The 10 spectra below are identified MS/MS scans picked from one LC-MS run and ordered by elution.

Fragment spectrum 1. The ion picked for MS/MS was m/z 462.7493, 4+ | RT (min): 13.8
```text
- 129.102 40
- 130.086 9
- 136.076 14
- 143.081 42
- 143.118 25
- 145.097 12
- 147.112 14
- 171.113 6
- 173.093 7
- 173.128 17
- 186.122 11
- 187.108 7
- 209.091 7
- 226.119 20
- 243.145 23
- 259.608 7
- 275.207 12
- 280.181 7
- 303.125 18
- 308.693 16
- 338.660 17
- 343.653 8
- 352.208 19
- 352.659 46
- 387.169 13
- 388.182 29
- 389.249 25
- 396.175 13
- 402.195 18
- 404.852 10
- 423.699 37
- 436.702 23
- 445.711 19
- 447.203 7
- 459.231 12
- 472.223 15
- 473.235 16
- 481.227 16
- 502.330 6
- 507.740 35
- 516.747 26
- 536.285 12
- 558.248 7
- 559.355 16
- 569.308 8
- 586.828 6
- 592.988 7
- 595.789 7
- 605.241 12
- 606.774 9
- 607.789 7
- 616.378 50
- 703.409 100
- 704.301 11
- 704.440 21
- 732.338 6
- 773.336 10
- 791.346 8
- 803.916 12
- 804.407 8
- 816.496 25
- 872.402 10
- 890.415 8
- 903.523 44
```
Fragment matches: 129.102 is y1-H2O, 130.086 is y1-NH3, 143.081 is b2, 143.118 is internal-AV-CO, 147.112 is y1, 171.113 is internal-AV, 187.108 is internal-VS, 243.145 is internal-NK, 275.207 is y2, 280.181 is y5++, 308.693 is y6++, 352.208 is y7++, 389.249 is y3, 423.699 is b8++, 473.235 is b9++, 502.330 is y4, 507.740 is b10-H2O++, 516.747 is b10++, 536.285 is y15+++, 559.355 is y5, 569.308 is y16+++, 592.988 is y17+++, 616.378 is y6, 703.409 is y7, 732.338 is b7, 803.916 is y15++, 816.496 is y8, 903.523 is y9
Best hit: AAVSHEHNVSLSGGINKK
Assignment confidence: confident, 99%
Competing matches: none

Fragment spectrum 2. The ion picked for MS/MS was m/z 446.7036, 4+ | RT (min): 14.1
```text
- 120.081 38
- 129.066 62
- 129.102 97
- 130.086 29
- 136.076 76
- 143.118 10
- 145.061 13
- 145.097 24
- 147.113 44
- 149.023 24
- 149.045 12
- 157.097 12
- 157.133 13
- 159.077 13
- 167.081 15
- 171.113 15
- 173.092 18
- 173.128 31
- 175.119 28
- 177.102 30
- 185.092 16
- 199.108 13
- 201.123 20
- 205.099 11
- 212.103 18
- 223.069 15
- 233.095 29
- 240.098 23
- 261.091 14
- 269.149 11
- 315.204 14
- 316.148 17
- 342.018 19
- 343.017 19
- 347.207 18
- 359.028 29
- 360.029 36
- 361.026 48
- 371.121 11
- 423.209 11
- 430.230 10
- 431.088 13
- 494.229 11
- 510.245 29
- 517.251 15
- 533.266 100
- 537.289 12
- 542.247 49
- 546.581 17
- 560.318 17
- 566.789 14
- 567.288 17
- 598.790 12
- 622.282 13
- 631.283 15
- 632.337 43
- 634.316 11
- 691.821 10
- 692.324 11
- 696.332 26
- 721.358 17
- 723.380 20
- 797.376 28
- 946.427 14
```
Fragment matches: 129.102 is y1-H2O, 130.086 is y1-NH3, 147.113 is y1, 201.123 is y2-NH3, 240.098 is b2-H2O, 316.148 is y5++, 423.209 is y11+++, 430.230 is y4-CH4SO, 494.229 is y4, 510.245 is y9-CH4SO++, 542.247 is y9++, 566.789 is y10-CH4SO++, 567.288 is y5-CH4SO, 598.790 is y10++, 631.283 is y5, 634.316 is y11++, 691.821 is y12++, 692.324 is y12++ isotope, 946.427 is y8
Best hit: EQGSDAIHDTVHEM(ox)AK
Assignment confidence: confident, 99%
Competing matches: none

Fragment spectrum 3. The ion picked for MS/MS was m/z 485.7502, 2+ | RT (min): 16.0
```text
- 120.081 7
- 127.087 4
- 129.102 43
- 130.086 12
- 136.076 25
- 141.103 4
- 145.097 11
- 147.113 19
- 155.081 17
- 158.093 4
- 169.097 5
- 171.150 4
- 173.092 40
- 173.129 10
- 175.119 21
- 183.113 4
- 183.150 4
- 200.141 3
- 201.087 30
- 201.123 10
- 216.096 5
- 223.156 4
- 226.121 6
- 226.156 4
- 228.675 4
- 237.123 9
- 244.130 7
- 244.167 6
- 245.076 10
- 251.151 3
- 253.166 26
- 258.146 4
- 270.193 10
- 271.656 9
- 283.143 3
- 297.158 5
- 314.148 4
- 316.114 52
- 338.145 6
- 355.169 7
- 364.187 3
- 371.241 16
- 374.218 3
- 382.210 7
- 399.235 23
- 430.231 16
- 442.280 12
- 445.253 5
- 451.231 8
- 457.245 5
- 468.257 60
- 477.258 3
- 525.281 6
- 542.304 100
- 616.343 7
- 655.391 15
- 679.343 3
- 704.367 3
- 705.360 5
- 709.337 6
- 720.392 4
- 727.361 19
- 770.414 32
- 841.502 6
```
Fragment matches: 158.093 is y1-NH3, 173.092 is a2, 175.119 is y1, 201.087 is b2, 271.656 is y5++, 297.158 is internal-PAQ, 316.114 is b3, 374.218 is y3, 445.253 is y4, 525.281 is y5-NH3, 542.304 is y5, 655.391 is y6, 770.414 is y7
Best hit: AEDLPAQAR
Assignment confidence: confident, 99%
Competing matches: none

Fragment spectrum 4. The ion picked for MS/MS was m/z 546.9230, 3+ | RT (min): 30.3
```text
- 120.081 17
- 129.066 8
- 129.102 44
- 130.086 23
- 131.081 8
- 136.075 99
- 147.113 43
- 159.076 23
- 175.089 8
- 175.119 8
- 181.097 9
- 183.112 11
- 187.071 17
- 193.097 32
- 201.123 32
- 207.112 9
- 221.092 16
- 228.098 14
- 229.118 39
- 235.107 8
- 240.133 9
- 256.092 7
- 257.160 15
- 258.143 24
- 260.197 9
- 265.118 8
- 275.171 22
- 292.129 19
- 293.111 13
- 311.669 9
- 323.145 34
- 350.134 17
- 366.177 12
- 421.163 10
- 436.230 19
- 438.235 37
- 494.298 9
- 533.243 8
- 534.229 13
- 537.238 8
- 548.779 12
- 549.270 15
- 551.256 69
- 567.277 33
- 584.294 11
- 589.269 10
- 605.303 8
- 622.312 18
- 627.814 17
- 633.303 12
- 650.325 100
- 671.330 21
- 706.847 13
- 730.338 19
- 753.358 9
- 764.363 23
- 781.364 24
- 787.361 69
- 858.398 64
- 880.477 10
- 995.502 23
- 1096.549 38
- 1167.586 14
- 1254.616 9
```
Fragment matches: 129.066 is internal-AG, 129.102 is y1-H2O, 130.086 is y1-NH3, 136.075 is Imm-Y, 147.113 is y1, 193.097 is internal-GY-CO, 201.123 is internal-ID-CO, 221.092 is internal-GY, 229.118 is internal-ID, 257.160 is y2-H2O, 258.143 is y2-NH3, 265.118 is internal-YE-CO, 275.171 is y2, 292.129 is internal-YQ, 293.111 is internal-YE, 323.145 is b3, 350.134 is internal-GYE, 366.177 is internal-HID, 436.230 is b4, 438.235 is y3, 533.243 is b5-H2O, 534.229 is b5-NH3, 549.270 is y4-H2O, 551.256 is b5, 567.277 is y4, 633.303 is b6-NH3, 650.325 is b6, 730.338 is y5, 781.364 is b7, 787.361 is y6, 858.398 is y7
Best hit: ANHIDVMAGYEYQK
Assignment confidence: confident, 99%
Competing matches: none

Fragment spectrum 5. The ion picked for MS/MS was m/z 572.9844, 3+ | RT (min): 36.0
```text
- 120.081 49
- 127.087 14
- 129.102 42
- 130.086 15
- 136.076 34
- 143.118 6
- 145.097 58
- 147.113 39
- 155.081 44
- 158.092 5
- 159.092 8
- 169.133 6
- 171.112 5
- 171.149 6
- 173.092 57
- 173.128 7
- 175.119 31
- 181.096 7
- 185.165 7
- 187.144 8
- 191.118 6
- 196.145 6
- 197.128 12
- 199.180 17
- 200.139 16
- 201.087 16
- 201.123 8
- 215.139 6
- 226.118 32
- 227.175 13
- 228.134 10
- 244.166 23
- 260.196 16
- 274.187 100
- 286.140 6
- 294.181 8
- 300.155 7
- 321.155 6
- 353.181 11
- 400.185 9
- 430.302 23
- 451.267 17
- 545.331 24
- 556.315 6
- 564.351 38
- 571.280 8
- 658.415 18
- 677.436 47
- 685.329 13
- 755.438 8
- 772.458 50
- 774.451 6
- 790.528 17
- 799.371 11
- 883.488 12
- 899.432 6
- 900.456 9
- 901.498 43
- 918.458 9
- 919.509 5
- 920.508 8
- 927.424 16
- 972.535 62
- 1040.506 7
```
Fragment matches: 136.076 is Imm-Y, 158.092 is y1-NH3, 175.119 is y1, 286.140 is b5++, 321.155 is y2-NH3, 400.185 is b7++, 451.267 is y3, 564.351 is y4, 571.280 is b5, 677.436 is y5, 685.329 is b6, 790.528 is y6, 799.371 is b7, 899.432 is a8, 927.424 is b8, 1040.506 is b9
Best hit: GERVENNQLIILYR
Assignment confidence: confident, 99%
Competing matches: none

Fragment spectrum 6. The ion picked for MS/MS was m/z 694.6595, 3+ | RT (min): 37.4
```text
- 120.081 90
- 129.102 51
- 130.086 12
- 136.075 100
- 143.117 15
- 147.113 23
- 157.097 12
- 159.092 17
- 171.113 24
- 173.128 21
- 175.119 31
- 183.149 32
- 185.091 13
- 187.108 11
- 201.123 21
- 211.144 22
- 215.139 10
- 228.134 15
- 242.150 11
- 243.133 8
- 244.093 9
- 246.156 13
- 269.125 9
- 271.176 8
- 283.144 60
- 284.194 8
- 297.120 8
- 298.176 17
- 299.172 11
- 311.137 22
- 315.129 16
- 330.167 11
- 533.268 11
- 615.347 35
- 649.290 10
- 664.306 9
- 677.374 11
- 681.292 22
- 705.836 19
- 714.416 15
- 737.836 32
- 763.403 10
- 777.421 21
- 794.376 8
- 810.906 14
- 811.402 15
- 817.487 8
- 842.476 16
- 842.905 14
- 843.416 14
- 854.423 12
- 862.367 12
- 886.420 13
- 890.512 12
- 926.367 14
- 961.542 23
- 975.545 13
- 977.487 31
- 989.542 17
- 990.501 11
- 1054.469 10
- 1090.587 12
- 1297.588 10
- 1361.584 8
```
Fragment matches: 120.081 is Imm-F, 136.075 is Imm-Y, 175.119 is y1, 246.156 is y2, 283.144 is a2, 284.194 is internal-ILG, 298.176 is internal-SPI, 311.137 is b2, 533.268 is y5, 649.290 is y12-CH4SO++, 664.306 is y6, 681.292 is y12++, 705.836 is y13-CH4SO++, 737.836 is y13++, 794.376 is y14++, 810.906 is y15-CH4SO++, 811.402 is y15-CH4SO++ isotope, 842.905 is y15++, 854.423 is y16-CH4SO++, 862.367 is y8-CH4SO, 886.420 is y16++, 926.367 is y8, 1054.469 is y9, 1297.588 is y12-CH4SO, 1361.584 is y12
Best hit: FYSPILGSYKDM(ox)MGTEAR
Assignment confidence: probable, 95%
Competing matches: none

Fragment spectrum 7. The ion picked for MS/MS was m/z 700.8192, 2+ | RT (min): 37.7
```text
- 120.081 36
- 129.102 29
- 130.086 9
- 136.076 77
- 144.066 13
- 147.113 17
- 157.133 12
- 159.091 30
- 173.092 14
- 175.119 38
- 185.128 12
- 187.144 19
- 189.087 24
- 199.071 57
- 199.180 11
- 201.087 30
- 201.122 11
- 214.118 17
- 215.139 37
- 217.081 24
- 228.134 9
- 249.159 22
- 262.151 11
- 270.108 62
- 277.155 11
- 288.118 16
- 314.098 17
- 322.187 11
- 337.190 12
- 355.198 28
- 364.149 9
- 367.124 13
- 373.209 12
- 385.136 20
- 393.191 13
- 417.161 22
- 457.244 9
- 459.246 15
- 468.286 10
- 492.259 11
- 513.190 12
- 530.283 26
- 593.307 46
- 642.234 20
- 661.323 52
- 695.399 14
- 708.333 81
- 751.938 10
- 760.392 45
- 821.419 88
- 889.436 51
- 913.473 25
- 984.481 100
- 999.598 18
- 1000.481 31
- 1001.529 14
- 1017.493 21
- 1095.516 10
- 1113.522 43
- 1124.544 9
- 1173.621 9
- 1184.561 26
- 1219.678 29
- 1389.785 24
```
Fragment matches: 136.076 is Imm-Y, 173.092 is internal-TA, 175.119 is y1, 189.087 is a2, 199.071 is b2-H2O, 201.087 is internal-AE, 201.122 is internal-TV, 217.081 is b2, 249.159 is internal-YI-CO, 262.151 is y2, 270.108 is b3-H2O, 277.155 is internal-YI, 288.118 is b3, 364.149 is internal-AEY, 393.191 is y3, 417.161 is b4, 492.259 is y4, 593.307 is y5, 708.333 is y6, 821.419 is y7, 984.481 is y8, 1095.516 is y9-H2O, 1113.522 is y9, 1184.561 is y10
Best hit: DTAEYIDTVMSR
Assignment confidence: confident, 99%
Competing matches: none

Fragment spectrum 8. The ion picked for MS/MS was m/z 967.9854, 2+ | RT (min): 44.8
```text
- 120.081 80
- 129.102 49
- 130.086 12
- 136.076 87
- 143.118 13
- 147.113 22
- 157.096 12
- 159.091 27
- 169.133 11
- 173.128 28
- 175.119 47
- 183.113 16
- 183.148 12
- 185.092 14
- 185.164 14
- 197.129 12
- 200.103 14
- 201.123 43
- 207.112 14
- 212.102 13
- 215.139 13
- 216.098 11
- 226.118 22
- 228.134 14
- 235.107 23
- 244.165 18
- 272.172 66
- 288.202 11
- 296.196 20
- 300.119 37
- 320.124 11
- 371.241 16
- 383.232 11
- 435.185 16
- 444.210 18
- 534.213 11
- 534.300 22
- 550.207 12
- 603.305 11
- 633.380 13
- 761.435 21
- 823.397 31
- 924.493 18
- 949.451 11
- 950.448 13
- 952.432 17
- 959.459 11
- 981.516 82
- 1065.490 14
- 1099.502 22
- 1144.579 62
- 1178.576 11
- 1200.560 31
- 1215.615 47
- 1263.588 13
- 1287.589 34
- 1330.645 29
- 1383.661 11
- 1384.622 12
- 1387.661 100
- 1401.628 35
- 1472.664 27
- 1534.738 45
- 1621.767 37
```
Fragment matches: 120.081 is Imm-F, 136.076 is Imm-Y, 169.133 is internal-VP-CO, 173.128 is a2, 175.119 is y1, 183.113 is b2-H2O, 197.129 is internal-VP, 201.123 is b2, 207.112 is internal-SF-CO, 228.134 is internal-QV, 235.107 is internal-SF, 272.172 is y2, 296.196 is b3-H2O, 320.124 is internal-FGD, 371.241 is y3, 383.232 is b4-H2O, 534.300 is y4, 761.435 is y6, 924.493 is y7, 981.516 is y8, 1144.579 is y9, 1215.615 is y10, 1330.645 is y11, 1383.661 is b13-H2O, 1387.661 is y12, 1534.738 is y13, 1621.767 is y14
Best hit: ISLSFGDAYGYQVYVPR
Assignment confidence: confident, 99%
Competing matches: none

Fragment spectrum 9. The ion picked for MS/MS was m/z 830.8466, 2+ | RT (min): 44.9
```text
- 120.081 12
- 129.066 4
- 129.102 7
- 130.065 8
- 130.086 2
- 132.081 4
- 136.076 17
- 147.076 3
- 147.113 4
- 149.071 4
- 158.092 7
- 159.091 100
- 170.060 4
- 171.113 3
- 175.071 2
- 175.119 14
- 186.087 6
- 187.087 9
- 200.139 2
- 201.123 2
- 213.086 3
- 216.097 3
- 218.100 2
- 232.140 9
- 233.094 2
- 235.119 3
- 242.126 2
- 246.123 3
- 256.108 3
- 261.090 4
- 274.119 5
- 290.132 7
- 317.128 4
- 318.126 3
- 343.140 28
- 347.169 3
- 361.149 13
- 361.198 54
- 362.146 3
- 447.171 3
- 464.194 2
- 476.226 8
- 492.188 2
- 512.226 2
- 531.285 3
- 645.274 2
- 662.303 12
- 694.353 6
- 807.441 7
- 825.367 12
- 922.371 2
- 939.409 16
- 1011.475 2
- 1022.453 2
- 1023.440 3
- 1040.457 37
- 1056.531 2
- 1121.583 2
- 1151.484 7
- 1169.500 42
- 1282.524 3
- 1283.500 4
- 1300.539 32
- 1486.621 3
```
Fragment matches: 136.076 is Imm-Y, 147.076 is a2, 158.092 is y1-NH3, 159.091 is Imm-W, 175.071 is b2, 175.119 is y1, 216.097 is internal-TN, 233.094 is internal-ME-CO, 246.123 is internal-SW-CO, 256.108 is internal-SW-H2O, 261.090 is internal-ME, 274.119 is internal-SW, 290.132 is internal-WM-CO, 318.126 is internal-WM, 343.140 is b3-H2O, 361.149 is b3, 361.198 is y2, 447.171 is internal-WME, 464.194 is a4, 476.226 is y3, 492.188 is b4, 645.274 is y4-NH3, 662.303 is y4, 825.367 is y5, 939.409 is y6, 1022.453 is y7-H2O, 1040.457 is y7, 1151.484 is y8-H2O, 1169.500 is y8, 1282.524 is y9-H2O, 1300.539 is y9, 1486.621 is y10
Best hit: SSWMETNYWDWR
Assignment confidence: confident, 99%
Competing matches: none

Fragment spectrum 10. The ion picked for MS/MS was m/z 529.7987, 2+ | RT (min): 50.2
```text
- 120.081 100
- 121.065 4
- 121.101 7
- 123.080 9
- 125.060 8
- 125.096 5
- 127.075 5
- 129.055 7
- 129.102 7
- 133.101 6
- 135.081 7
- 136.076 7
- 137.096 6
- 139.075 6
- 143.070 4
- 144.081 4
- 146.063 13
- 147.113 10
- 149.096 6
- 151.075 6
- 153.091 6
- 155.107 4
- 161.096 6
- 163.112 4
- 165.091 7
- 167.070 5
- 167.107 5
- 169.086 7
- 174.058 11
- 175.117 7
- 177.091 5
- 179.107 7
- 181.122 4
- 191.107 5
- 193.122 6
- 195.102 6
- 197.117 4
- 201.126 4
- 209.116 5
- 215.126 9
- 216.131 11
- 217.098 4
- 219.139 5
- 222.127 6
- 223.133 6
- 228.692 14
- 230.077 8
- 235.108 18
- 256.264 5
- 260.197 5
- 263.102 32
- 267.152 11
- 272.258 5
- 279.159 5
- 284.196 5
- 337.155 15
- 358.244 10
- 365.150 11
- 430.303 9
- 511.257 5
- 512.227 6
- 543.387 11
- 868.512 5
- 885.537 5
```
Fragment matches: 129.102 is y1-H2O, 146.063 is a1, 147.113 is y1, 174.058 is b1, 260.197 is y2, 430.303 is y4, 543.387 is y5, 868.512 is y8-NH3, 885.537 is y8
Best hit: (ac)-MDNILGLLK
Assignment confidence: probable, 90%
Competing matches: none

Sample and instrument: Protease for the digest: trypsin. Tandem mass spectra were obtained on Q Exactive HF by means of HCD fragmentation.